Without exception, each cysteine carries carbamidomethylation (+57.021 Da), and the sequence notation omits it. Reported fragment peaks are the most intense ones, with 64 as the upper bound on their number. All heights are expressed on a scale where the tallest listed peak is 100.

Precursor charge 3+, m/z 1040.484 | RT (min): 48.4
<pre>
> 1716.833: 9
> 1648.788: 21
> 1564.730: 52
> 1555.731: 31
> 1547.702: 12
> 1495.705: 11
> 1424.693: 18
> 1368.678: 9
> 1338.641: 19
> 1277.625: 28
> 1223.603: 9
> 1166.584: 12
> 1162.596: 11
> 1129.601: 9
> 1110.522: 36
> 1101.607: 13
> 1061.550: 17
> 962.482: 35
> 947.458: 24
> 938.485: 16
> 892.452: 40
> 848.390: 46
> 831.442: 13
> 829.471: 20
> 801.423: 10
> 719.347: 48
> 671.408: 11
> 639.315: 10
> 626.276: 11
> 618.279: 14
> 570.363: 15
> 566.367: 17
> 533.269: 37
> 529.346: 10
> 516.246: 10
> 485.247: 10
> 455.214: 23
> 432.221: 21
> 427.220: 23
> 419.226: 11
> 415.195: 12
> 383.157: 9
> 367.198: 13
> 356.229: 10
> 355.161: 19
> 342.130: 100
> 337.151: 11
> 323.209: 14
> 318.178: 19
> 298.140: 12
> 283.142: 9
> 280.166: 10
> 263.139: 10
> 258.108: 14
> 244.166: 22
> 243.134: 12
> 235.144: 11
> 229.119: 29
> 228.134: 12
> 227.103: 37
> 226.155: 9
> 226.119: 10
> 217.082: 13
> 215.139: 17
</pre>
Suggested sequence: KQVTLTCMVTDFMPEDIYVEWTNNGK
Confidence in the match: confident, 99%
Modifications: only the fixed ones
Formula: C137H211N33O44S3
Monoisotopic mass: 3118.4450 Da
Observed mass: 3118.430 Da
Peak assignments: 215.139 = internal-TL | 217.082 = internal-TD | 227.103 = internal-PE | 228.134 = internal-QV | 229.119 = internal-DI | 235.144 = internal-YV-28 | 263.139 = internal-YV | 318.178 = y3 | 342.130 = internal-PED | 356.229 = b3 | 415.195 = y4-17 | 432.221 = y4 | 455.214 = internal-PEDI | 516.246 = y5-17 | 533.269 = y5 | 570.363 = b5 | 618.279 = internal-PEDIY | 639.315 = b11^2+ | 671.408 = b6 | 719.347 = y6 | 831.442 = b7 | 848.390 = y7 | 947.458 = y8 | 962.482 = b8 | 1061.550 = b9 | 1110.522 = y9 | 1162.596 = b10 | 1223.603 = y10 | 1277.625 = b11 | 1338.641 = y11 | 1424.693 = b12 | 1547.702 = y13-17 | 1555.731 = b13 | 1564.730 = y13

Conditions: Proteins were digested with trypsin. Instrument = Q Exactive.